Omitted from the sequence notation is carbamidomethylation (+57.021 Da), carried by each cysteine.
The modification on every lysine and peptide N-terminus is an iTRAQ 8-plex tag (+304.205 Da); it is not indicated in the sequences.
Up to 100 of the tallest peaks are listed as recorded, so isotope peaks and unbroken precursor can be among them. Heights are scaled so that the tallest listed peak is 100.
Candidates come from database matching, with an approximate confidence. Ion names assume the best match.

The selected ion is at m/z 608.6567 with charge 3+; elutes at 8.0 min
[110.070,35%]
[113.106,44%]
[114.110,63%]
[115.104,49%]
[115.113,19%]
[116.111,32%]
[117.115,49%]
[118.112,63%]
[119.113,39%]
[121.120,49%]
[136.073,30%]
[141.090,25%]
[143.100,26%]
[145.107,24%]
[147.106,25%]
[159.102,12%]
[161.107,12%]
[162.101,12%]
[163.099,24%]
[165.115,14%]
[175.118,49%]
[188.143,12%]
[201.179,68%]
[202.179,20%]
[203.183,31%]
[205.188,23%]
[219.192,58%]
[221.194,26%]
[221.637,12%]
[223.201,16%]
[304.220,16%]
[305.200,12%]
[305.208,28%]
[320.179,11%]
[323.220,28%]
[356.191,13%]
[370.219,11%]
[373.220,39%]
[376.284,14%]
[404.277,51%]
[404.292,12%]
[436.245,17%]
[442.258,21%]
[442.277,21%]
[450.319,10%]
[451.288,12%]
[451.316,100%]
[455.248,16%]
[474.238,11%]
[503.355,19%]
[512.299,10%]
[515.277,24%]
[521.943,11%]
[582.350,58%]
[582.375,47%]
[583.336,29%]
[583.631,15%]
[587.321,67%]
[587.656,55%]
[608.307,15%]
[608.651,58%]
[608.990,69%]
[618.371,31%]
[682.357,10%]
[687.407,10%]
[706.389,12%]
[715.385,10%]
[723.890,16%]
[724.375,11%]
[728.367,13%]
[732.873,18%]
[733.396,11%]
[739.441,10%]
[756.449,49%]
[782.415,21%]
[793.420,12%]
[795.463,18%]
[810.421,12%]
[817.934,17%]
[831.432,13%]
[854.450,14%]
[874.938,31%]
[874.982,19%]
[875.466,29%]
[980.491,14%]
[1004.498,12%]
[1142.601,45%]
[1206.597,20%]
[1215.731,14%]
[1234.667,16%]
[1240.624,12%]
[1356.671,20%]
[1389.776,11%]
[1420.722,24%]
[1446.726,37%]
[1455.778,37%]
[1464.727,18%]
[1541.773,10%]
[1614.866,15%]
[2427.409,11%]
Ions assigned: 175.118 is y1 | 373.220 is y3 | 756.449 is y6 | 436.245 is y7++ | 1206.597 is y10 | 404.277 is b1 | 503.355 is b2 | 618.371 is b3 | 356.191 is y3-NH3 | 512.299 is y4-NH3 | 370.219 is y6-NH3++ | 854.450 is y7-NH3 | 687.407 is b4-H2O | 376.284 is a1 | 113.106 is reporter ion | 114.110 is reporter ion | 115.104 is reporter ion | 115.113 is reporter ion | 116.111 is reporter ion | 117.115 is reporter ion | 118.112 is reporter ion | 119.113 is reporter ion | 121.120 is reporter ion
Candidate: VVDSM[+15.9949]TDNLRPTR [confident]
Modifications: oxidation on M5; Mass error: -1.7 ppm; Explained intensity: 29%; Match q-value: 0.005; Stretches of unproven order: S4-T6, N8-R10, P11-T12

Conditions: Taxonomy: Arachis hypogaea. Recorded for this sample: run type: fraction series; material: shell; extract: high-pH reversed-phase peptide fraction; itraq channels: mixed treatment conditions. Enzyme used for proteolysis: trypsin. Spectra from TripleTOF 5600.